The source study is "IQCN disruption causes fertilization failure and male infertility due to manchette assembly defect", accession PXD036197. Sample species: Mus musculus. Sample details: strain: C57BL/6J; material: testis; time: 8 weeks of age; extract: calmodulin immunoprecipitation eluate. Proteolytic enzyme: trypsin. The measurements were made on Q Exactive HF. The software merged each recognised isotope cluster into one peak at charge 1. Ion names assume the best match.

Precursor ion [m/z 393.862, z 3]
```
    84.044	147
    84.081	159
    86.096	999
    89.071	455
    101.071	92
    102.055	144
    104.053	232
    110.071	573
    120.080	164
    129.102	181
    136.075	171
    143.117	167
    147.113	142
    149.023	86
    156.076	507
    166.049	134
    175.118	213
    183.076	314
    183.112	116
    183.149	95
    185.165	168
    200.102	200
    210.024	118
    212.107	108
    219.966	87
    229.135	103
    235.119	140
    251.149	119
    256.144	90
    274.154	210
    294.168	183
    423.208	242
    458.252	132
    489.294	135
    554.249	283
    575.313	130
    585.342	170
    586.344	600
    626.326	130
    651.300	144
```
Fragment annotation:
mz,ion
626.326,y5+
294.168,b2+
423.208,b3+
212.107,b3++
554.249,b4+
651.300,b5+
84.044,E-H2O immonium
86.096,L/I immonium
102.055,E immonium
104.053,M immonium
110.071,H immonium
136.075,Y immonium
Top hit: RHEMPPHIY
Posterior probability: 0.90
Modified residues: none; Molecular formula: C53H78N16O13S; Explained intensity: 39%; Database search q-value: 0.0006; Precursor neutral mass: 1178.564 Da; Termini: one end was not made by the enzyme; Residues the ladder does not order: R1-H2, P6-Y9